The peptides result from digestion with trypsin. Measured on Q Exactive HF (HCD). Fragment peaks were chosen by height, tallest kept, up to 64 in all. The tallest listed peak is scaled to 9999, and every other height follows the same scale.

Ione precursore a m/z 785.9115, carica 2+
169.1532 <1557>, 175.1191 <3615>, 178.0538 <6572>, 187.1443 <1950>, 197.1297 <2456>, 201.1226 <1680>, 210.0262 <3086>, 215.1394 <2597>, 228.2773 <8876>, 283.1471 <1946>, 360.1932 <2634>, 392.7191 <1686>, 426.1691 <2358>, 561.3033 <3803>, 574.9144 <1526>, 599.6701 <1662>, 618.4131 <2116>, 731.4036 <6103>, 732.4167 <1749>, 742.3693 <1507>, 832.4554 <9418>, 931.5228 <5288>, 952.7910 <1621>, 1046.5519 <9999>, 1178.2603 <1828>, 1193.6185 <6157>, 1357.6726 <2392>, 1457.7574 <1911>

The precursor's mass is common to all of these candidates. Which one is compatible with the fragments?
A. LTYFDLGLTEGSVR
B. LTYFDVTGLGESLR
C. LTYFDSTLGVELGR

Choose B, LTYFDVTGLGESLR. Matched b and y ions per candidate: 5 for A, 8 for B and 5 for C.

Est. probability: 99%
Fragment matches:
mz,ion
175.1191,y1
187.1443,a2
197.1297,b2-H2O
201.1226,int. VT
215.1394,b2
360.1932,b3-H2O
426.1691,int. YFD
561.3033,y5
731.4036,y7
832.4554,y8
931.5228,y9
1046.5519,y10
1193.6185,y11